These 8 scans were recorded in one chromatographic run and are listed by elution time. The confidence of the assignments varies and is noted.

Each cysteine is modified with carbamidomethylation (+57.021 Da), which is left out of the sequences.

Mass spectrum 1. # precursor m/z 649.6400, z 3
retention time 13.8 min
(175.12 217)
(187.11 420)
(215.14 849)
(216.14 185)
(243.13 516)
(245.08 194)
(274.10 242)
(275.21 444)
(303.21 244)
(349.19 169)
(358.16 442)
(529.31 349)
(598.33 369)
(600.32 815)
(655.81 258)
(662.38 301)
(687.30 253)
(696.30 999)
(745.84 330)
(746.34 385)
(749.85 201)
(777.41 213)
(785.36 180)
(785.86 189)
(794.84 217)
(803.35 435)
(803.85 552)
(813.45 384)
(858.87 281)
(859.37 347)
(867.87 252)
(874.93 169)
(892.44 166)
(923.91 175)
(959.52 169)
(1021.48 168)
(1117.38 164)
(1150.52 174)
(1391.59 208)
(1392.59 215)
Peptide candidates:
1. VGGYATSPSS[Phospho]PKKEASSGR picked at isotope +1 (confidence 60%)
2. VGGYATSPS[Phospho]SPKKEASSGR picked at isotope +1 (confidence 15%)
3. VGGYATS[Phospho]PSSPKKEASSGR picked at isotope +1 (confidence 5%)
4. VGGYATSPSSPKKEAS[Phospho]SGR picked at isotope +1 (confidence 5%)
Protein: Isoform 3 of Echinoderm microtubule-associated protein-like 2 (Eml2, Q7TNG5-3); Position in protein: 145-163
Marked peaks for the first candidate:
m/z 175.12: y1
m/z 655.81: y12^2
m/z 749.85: y14^2
m/z 785.36: y15^2
m/z 785.86: y15^2 13C
m/z 874.93: y18-98^2
m/z 923.91: y18^2
m/z 959.52: y9

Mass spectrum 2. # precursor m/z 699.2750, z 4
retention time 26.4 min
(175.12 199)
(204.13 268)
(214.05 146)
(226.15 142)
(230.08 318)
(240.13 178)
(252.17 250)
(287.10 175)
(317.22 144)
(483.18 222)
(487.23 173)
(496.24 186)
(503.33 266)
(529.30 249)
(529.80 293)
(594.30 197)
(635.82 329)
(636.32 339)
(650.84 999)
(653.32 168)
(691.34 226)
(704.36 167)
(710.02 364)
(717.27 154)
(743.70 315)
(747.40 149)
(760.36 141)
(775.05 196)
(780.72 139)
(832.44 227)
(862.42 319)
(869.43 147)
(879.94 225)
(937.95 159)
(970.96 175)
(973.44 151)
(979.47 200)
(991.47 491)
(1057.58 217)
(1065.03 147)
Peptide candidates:
1. NDGVKES[Phospho]SES[Phospho]TNTT[Phospho]IEDEDTKVR (confidence 5%)
2. NDGVKES[Phospho]S[Phospho]ESTNTT[Phospho]IEDEDTKVR (confidence 5%)
3. NDGVKES[Phospho]S[Phospho]ES[Phospho]TNTTIEDEDTKVR (confidence 5%)
4. NDGVKESS[Phospho]ES[Phospho]TNTT[Phospho]IEDEDTKVR (confidence 5%)
Marked peaks for the first candidate:
m/z 175.12: y1
m/z 230.08: b2
m/z 252.17: y4^2
m/z 287.10: b3
m/z 487.23: y8-18^2
m/z 496.24: y8^2
m/z 503.33: y4
m/z 594.30: y10-98^2
m/z 747.40: y6
m/z 862.42: y7
m/z 991.47: y8

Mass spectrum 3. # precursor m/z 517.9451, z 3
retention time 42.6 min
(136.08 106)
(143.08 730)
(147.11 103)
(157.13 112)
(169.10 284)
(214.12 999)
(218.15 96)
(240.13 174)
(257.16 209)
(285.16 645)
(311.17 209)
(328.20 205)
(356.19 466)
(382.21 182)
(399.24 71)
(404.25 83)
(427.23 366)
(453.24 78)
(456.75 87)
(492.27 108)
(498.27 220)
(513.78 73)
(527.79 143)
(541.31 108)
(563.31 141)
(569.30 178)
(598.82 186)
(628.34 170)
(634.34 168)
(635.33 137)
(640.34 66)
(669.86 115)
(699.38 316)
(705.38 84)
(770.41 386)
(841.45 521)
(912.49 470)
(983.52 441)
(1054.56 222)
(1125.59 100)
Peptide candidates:
1. AAAAAAAAASAPAAPRSR (confidence 90%)
Calculated monoisotopic mass: 1550.8277 Da; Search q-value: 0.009; Protein: E3 ubiquitin-protein ligase ZNRF2 (Znrf2, Q71FD5); Position in protein: 57-74
Marked peaks:
m/z 143.08: b2
m/z 169.10: internal AP
m/z 214.12: b3
m/z 240.13: internal APA
m/z 257.16: a4
m/z 285.16: b4
m/z 328.20: a5
m/z 356.19: b5
m/z 427.23: b6
m/z 456.75: y9^2
m/z 492.27: y10^2
m/z 498.27: b7
m/z 527.79: y11^2
m/z 541.31: a8
m/z 563.31: y12^2
m/z 569.30: b8
m/z 598.82: y13^2
m/z 634.34: y14^2
m/z 640.34: b9
m/z 669.86: y15^2
m/z 705.38: y16^2
m/z 912.49: y9
m/z 983.52: y10
m/z 1054.56: y11
m/z 1125.59: y12

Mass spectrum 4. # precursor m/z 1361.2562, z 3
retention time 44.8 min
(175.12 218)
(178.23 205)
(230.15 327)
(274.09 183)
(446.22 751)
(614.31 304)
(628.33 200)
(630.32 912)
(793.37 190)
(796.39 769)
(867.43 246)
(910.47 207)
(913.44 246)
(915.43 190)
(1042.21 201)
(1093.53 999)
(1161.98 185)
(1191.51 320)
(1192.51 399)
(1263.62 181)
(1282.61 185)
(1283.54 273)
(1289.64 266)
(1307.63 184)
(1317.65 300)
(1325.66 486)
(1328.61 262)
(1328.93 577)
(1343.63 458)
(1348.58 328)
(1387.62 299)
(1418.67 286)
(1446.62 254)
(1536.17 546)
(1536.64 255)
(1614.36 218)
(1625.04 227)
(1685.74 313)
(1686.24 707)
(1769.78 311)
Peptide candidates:
1. TKTDPAPMAPPPRGEEEEEEEEDEPVPEAPS[Phospho]PTQER picked at isotope +1 (confidence 90%)
Calculated monoisotopic mass: 4079.7467 Da; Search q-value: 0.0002; Protein: CAP-Gly domain-containing linker protein 3 (Clip3, B9EHT4); Position in protein: 2-37
Marked peaks:
m/z 175.12: y1
m/z 230.15: b2
m/z 446.22: b4
m/z 614.31: b6
m/z 630.32: y5
m/z 796.39: y7-98
m/z 867.43: y8-98
m/z 913.44: b9
m/z 1093.53: y10-98
m/z 1191.51: y10
m/z 1192.51: y10 13C
m/z 1283.54: y22-98^2
m/z 1289.64: y12-98
m/z 1387.62: y12
m/z 1418.67: y13-98

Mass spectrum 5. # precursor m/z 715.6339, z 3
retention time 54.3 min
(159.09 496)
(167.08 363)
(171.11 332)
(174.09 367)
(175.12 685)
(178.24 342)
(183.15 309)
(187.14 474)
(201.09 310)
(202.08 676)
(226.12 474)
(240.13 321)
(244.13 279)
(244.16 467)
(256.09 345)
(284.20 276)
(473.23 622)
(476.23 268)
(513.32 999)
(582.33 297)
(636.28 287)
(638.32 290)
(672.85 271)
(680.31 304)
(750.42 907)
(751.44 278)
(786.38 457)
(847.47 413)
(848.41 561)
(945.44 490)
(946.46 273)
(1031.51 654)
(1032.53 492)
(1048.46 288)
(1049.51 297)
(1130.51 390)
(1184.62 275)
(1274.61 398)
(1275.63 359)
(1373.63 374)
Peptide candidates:
1. NSAGGTSVGWDS[Phospho]PPAS[Phospho]PLQR picked at isotope +1 (confidence 75%)
2. NSAGGTS[Phospho]VGWDSPPAS[Phospho]PLQR picked at isotope +1 (confidence 10%)
Protein: Alpha-1-syntrophin (Snta1, Q61234); Position in protein: 172-191
Marked peaks for the first candidate:
m/z 159.09: immonium W
m/z 174.09: a2
m/z 175.12: y1
m/z 202.08: b2
m/z 226.12: internal SVG-18
m/z 244.13: internal SVG
m/z 256.09: b3-17
m/z 473.23: y8^2
m/z 513.32: y4
m/z 582.33: y5-98
m/z 680.31: y5
m/z 750.42: y7-98
m/z 847.47: y8-98
m/z 848.41: y7
m/z 945.44: y8

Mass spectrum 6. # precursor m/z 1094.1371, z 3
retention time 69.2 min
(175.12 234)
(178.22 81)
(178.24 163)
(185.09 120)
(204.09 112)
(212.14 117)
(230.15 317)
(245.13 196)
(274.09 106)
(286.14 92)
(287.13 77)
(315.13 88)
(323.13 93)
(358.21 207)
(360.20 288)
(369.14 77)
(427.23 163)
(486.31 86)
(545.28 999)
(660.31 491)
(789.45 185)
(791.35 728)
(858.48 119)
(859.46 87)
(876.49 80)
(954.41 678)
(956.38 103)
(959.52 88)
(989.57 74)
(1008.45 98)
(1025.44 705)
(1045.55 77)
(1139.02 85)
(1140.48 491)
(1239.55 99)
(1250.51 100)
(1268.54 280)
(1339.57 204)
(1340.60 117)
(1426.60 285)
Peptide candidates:
1. TTTKPFISITAQS[Phospho]S[Phospho]TESAQDAYMDGQGQR picked at isotope +1 (confidence 25%)
2. TTTKPFISIT[Phospho]AQS[Phospho]STESAQDAYMDGQGQR picked at isotope +1 (confidence 25%)
3. TTTKPFISIT[Phospho]AQSS[Phospho]TESAQDAYMDGQGQR picked at isotope +1 (confidence 20%)
4. TTTKPFISITAQS[Phospho]ST[Phospho]ESAQDAYMDGQGQR picked at isotope +1 (confidence 10%)
Marked peaks for the first candidate:
m/z 175.12: y1
m/z 185.09: b2-18
m/z 212.14: internal TK-18
m/z 230.15: internal TK
m/z 245.13: internal PF
m/z 286.14: b3-18
m/z 287.13: internal SAQ
m/z 315.13: internal AQD
m/z 358.21: internal PFI
m/z 360.20: y3
m/z 486.31: internal KPFI
m/z 545.28: y5
m/z 660.31: y6
m/z 789.45: b7
m/z 791.35: y7
m/z 858.48: b8-18
m/z 859.46: b8-17
m/z 876.49: b8
m/z 954.41: y8
m/z 989.57: b9
m/z 1025.44: y9
m/z 1140.48: y10
m/z 1268.54: y11
m/z 1339.57: y12
m/z 1426.60: y13

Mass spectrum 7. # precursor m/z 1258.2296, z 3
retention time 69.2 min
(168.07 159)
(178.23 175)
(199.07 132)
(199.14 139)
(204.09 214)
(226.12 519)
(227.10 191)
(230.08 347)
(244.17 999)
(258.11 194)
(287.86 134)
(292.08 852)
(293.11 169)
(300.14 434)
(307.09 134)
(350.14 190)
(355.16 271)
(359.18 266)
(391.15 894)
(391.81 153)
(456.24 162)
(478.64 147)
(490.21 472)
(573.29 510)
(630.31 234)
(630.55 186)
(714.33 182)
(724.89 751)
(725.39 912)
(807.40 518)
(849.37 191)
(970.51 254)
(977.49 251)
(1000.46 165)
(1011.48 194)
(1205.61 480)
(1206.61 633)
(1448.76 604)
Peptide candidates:
1. VETPGTEEEEEEEEAS[Phospho]PLQEPPGQVAGIVSSPDPK picked at isotope +2 (confidence 50%)
Marked peaks:
m/z 244.17: y2
m/z 355.16: internal QEP
m/z 630.31: y6
m/z 714.33: b7
m/z 724.89: y15^2
m/z 725.39: y15^2 13C
m/z 970.51: y10
m/z 1448.76: y15

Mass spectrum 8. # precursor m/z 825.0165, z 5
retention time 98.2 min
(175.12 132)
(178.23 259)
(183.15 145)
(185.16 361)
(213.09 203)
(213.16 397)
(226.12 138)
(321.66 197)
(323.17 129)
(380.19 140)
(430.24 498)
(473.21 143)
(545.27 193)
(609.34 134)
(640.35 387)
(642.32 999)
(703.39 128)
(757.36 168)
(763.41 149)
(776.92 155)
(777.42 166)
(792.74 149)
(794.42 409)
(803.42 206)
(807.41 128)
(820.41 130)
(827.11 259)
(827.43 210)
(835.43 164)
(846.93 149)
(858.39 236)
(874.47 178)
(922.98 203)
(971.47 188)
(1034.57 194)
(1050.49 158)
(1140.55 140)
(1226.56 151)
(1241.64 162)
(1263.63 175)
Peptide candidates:
1. VLTPTQVMNRPSSISWDGLDPGKLYT[Phospho]LVLTDPDAPSR picked at isotope +1 (confidence 20%)
2. VLTPTQVMNRPSSISWDGLDPGKLY[Phospho]TLVLTDPDAPSR picked at isotope +1 (confidence 20%)
3. VLT[Phospho]PTQVMNRPSSISWDGLDPGKLYTLVLTDPDAPSR picked at isotope +1 (confidence 15%)
4. VLTPT[Phospho]QVMNRPSSISWDGLDPGKLYTLVLTDPDAPSR picked at isotope +1 (confidence 10%)
Marked peaks for the first candidate:
m/z 175.12: y1
m/z 185.16: a2
m/z 213.09: internal DP
m/z 213.16: b2
m/z 321.66: y6^2
m/z 430.24: y4
m/z 545.27: y5
m/z 642.32: y6
m/z 757.36: y7
m/z 827.43: b23^3
m/z 858.39: y8
m/z 971.47: y9

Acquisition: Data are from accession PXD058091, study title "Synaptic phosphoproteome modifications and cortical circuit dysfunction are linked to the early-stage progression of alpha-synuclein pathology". The sample was obtained from Mus musculus. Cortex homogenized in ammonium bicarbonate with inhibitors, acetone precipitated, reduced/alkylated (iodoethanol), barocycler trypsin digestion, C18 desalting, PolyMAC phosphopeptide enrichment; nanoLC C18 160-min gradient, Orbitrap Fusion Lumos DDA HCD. Sample details: strain: C57; material: sensorimotor cortex homogenate; treatment: alpha-synuclein preformed fibrils; time: 3 months post-injection; extract: phosphopeptide enrichment (PolyMAC). Cleaved with trypsin. Mass spectrometer Orbitrap Fusion Lumos, fragmentation HCD.